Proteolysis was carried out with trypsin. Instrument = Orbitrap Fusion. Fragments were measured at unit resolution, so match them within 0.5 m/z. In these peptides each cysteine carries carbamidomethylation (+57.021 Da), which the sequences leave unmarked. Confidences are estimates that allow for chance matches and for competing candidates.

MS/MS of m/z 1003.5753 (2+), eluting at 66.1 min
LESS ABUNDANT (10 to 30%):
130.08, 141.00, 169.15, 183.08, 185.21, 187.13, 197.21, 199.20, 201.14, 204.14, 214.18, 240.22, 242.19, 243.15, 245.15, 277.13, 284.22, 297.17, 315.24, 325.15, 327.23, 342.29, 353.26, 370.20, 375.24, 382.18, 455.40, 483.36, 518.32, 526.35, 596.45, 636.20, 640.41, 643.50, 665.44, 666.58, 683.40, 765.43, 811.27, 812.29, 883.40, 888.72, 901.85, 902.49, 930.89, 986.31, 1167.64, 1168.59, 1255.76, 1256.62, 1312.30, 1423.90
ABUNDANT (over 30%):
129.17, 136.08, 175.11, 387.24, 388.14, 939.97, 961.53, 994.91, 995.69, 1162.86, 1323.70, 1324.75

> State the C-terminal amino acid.
Lysine (K)

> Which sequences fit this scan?
* KLGALTVGVVTRPFSFEGK [very high]

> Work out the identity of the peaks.
129.17 y1-H2O, 187.13 y2-NH3, 204.14 y2, 214.18 a2, 242.19 b2, 315.24 y3-H2O, 342.29 a4, 353.26 b4-NH3, 370.20 b4, 455.40 a5, 483.36 b5, 665.44 b7-H2O, 683.40 b7, 811.27 y7, 812.29 y7 M+1, 939.97 y18 2+, 994.91 p-H2O 2+, 1167.64 y10, 1323.70 y12, 1324.75 y12 M+1

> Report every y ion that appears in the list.
y2, y7, y10, y12 and y18.

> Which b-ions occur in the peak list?
b2, b4, b5 and b7.

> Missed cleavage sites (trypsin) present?
1; cleavage was missed after K1.

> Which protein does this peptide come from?
Cell division protein FtsZ (ftsZ, I7GBM4), residues 143 to 161.